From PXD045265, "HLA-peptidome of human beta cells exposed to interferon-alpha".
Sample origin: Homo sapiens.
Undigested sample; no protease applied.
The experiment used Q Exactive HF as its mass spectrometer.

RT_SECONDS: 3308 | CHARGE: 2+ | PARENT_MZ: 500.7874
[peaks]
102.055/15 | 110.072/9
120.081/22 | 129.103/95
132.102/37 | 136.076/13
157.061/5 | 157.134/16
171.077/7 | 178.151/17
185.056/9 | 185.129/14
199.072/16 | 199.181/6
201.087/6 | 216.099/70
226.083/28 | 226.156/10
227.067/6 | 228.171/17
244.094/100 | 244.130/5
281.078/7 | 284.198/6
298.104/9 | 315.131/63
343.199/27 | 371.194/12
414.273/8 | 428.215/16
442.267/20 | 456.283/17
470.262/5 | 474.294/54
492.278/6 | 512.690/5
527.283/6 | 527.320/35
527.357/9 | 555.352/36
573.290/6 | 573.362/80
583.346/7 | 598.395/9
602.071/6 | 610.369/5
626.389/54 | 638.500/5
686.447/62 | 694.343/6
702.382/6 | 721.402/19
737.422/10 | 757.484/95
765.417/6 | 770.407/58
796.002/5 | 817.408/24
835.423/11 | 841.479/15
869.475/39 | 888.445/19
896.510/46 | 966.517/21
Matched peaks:
132.102 y1 +L
474.294 y4 +KDV
573.362 y5 +V
686.447 y6 +I
757.484 y7 +A
244.094 b2 +NE
315.131 b3 +A
428.215 b4 +I
527.283 b5 +V
770.407 b7 +KD
869.475 b8 +V
456.283 y4-H2O
555.352 y5-H2O
226.083 b2-H2O
227.067 b2-NH3
298.104 b3-NH3
216.099 a2
841.479 a8
492.278 precursor-NH3++
157.134 internal-AI-CO
185.129 internal-AI
201.087 internal-EA
228.171 internal-VK
244.130 internal-KD
284.198 internal-AIV
343.199 internal-VKD
442.267 internal-VKDV
102.055 imm. E
First choice: NEAIVKDVL (99%)
PTMs: none; Mass error: +0.2 ppm; Intensity explained: 63%; Backbone bonds with an ion: 6 of 8; Organism: Homo sapiens; Precursor neutral mass: 999.560 Da